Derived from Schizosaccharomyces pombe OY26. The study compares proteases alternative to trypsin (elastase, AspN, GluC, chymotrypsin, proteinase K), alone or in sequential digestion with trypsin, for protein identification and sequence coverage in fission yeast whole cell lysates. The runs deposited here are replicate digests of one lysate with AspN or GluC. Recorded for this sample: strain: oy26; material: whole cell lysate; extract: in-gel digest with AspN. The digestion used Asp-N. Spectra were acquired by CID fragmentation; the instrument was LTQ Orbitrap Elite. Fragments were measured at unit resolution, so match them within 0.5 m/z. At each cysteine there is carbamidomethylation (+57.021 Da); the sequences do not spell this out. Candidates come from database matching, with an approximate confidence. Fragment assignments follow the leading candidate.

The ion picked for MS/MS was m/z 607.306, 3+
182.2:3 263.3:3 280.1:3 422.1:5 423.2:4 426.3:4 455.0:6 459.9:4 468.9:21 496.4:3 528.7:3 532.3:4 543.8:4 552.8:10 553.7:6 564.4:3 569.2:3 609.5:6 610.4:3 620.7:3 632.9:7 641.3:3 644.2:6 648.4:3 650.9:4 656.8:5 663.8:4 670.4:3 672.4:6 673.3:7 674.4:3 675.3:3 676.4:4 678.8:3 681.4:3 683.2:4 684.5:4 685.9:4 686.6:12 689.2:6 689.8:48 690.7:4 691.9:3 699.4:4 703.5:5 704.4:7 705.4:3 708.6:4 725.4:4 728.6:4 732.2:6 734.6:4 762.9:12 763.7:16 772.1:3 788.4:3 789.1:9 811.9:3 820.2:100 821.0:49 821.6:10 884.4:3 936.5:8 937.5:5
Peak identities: y1 at 182.2, b8(2+) at 468.9, b10(2+) at 552.8, y11(2+) at 684.5, b12(2+) at 689.8, b13(2+) at 762.9, b14(2+) at 820.2, y7 at 884.4, b8 at 936.5, b8 iso1 at 937.5
Proposed sequence: DLHSKELLPAICFNY (high, 99%)
Calculated monoisotopic mass: 1818.8975 Da
Explained intensity: 42%
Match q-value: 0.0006
From protein: Uncharacterized helicase C694.02 (SPAC694.02, Q9P7T8)